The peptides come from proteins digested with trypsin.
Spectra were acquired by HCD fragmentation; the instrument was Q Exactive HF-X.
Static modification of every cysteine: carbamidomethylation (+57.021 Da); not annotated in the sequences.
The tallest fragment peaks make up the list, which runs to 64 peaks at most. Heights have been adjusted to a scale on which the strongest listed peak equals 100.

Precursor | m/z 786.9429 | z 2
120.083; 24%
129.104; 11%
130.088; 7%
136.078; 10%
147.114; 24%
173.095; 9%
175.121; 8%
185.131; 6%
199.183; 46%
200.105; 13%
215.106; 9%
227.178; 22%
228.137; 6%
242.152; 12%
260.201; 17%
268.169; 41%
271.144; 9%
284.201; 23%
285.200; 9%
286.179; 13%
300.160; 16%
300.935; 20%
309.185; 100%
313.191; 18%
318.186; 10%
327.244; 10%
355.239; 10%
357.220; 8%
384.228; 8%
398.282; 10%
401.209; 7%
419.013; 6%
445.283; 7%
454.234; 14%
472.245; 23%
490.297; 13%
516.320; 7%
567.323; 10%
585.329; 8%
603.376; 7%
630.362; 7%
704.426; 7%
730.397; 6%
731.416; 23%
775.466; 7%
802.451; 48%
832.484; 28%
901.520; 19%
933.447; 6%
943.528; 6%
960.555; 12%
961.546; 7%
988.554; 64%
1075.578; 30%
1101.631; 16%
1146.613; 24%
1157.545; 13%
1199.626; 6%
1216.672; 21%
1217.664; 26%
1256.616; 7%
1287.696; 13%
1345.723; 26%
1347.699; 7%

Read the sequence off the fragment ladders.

Since the precursor at m/z 786.9429 has charge 2+, its neutral mass is 1571.871 Da.

Series: y; read from: C-terminus; start: water plus a proton (19.018):
y1 147.114: +128.096 = K
y2 260.201: +113.087 = L/I
y4 445.283: +185.082 = a gap that fits A + N, or G + Q (order open)
y5 516.320: +71.037 = A
y6 630.362: +114.042 = N
y7 731.416: +101.054 = T
y8 802.451: +71.035 = A
y9 901.520: +99.069 = V
y10 988.554: +87.034 = S
y11 1101.631: +113.077 = L/I
y12 1216.672: +115.041 = D
y13 1287.696: +71.024 = A
Mass difference, last y ion to MH+: 285.18 = a gap that this step does not resolve

b series, reading in from the N-terminus, initial value a proton (1.007):
b2 173.095: +172.088 = a gap that fits A + T (order open)
b3 286.179: +113.084 = L/I
b4 357.220: +71.041 = A
b5 472.245: +115.025 = D
b6 585.329: +113.084 = L/I
b ion 943.528: +358.199 = a gap that this step does not resolve

From these steps alone: (172.088 Da)LADLSVATNA(185.082 Da)LK. L stands for leucine or isoleucine, which have the same mass.

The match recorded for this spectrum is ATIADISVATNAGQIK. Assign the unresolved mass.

172.088 = AT (calculated 172.085)
185.082 = GQ (calculated 185.080)
The whole peptide comes to 1571.852 Da, against 1571.871 measured.

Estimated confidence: 0.99
Labelled peaks: 129.104 (y1-H2O); 130.088 (y1-NH3); 147.114 (y1); 173.095 (b2); 260.201 (y2); 268.169 (b3-H2O); 286.179 (b3); 300.160 (int(IAD)); 357.220 (b4); 401.209 (int(TIAD)); 445.283 (y4); 454.234 (b5-H2O); 472.245 (b5); 516.320 (y5); 567.323 (b6-H2O); 585.329 (b6); 630.362 (y6); 731.416 (y7); 802.451 (y8); 901.520 (y9); 943.528 (b10); 988.554 (y10); 1101.631 (y11); 1199.626 (y12-NH3); 1216.672 (y12); 1287.696 (y13)